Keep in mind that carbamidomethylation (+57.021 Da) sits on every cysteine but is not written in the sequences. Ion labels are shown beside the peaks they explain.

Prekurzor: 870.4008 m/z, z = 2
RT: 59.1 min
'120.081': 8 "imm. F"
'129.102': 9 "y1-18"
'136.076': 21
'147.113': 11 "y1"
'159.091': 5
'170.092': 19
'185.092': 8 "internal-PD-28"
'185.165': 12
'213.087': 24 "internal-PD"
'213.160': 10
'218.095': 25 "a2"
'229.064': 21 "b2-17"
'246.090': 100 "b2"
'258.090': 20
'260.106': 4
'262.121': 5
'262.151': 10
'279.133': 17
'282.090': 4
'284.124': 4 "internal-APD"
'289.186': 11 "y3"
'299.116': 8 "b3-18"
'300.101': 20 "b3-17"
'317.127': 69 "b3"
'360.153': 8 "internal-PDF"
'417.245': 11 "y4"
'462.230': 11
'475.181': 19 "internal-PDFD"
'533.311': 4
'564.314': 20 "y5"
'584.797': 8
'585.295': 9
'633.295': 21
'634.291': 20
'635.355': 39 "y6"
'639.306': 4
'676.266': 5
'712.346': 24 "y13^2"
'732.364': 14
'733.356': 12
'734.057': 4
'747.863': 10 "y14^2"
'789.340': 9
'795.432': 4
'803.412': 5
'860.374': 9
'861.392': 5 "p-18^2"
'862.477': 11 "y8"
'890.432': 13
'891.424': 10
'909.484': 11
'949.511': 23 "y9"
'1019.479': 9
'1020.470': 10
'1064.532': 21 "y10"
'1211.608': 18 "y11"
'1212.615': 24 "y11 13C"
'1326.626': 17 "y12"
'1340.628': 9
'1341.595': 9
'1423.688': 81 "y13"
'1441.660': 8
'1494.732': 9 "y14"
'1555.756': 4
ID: NMAPDFDSNIAFQAAK (fairly high, 90%)
Precursor error: -6.6 ppm
Residues the ladder does not order: N1-M2, N9-I10

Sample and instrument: The digesting enzyme was trypsin. Spectra from Q Exactive, fragmentation method HCD.